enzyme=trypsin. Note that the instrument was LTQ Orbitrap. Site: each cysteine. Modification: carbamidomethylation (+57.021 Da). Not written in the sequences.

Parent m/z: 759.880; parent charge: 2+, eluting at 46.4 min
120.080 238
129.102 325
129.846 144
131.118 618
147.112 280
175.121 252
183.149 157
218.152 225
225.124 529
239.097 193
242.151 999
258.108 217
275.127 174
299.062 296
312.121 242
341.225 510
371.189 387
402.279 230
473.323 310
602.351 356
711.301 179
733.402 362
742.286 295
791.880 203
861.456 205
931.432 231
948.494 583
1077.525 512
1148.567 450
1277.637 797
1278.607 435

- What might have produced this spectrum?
    LQEAESQMEAALAK, very strong, 99%

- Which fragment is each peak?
  129.102 y1-H2O, 147.112 y1, 218.152 y2, 225.124 b2-NH3, 242.151 b2, 258.108 QE internal, 371.189 b3, 602.351 y6, 733.402 y7, 861.456 y8, 948.494 y9, 1077.525 y10, 1148.567 y11

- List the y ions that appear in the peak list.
  y1, y2, y6, y7, y8, y9, y10 and y11.

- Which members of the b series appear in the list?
  b2 and b3.

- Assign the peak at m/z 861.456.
  That's y8 at m/z 861.456, in other words the last 8 residues (QMEAALAK), charge 1+.

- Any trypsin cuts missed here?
  There are none.